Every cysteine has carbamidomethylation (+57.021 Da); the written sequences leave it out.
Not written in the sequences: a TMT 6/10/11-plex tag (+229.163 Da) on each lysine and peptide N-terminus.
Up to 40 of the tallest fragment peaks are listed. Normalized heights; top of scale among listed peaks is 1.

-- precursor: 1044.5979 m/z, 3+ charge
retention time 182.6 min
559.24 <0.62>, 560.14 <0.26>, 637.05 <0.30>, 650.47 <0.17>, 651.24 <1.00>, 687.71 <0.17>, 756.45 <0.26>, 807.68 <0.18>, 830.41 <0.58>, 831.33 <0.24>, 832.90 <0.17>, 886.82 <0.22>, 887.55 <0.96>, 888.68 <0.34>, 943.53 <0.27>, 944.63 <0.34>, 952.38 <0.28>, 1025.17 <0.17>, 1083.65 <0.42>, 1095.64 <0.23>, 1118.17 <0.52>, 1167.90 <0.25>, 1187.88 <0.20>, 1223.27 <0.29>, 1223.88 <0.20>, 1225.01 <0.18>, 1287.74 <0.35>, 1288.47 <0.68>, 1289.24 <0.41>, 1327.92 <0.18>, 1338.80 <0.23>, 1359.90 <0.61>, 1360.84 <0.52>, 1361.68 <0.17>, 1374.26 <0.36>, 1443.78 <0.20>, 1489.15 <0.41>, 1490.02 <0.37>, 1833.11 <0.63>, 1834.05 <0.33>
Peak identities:
1083.65 y10+
1359.90 y12+ +EF
559.24 b3+ +TLD
830.41 b6+ +EAA
943.53 b7+ +L
651.24 b8++ +K
756.45 b10++ +PI
886.82 b12++ +FD
1025.17 b14++ +EF
1223.88 b18++
1288.47 b19++ +E
560.14 b3+ isotope
831.33 b6+ isotope
1360.84 y12+ isotope
Ranking:
- TLDEAALKPIFDEFGQVIEVAVIR (probable, 90%)
Modified residues: only the fixed ones
Chemical formula: C139[13C]8H237N31[15N]2O41
Monoisotopic mass: 3130.7684 Da
Precursor error: +1.1 ppm
Explained intensity: 42%
Species: Paratrimastix pyriformis
Residues the ladder does not order: T1-D3, E4-A6, P9-I10, F11-D12, E13-F14, G15-I18, V20-R24

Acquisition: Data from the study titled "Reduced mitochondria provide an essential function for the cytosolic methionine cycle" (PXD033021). Species: Paratrimastix pyriformis. The sample: material: cells; tmt channels: differential centrifugation subcellular fractions (LOPIT). Digest: trypsin. Instrument = Orbitrap Fusion; fragmentation = CID. Fragment masses are of low resolution, good to about 0.5 m/z.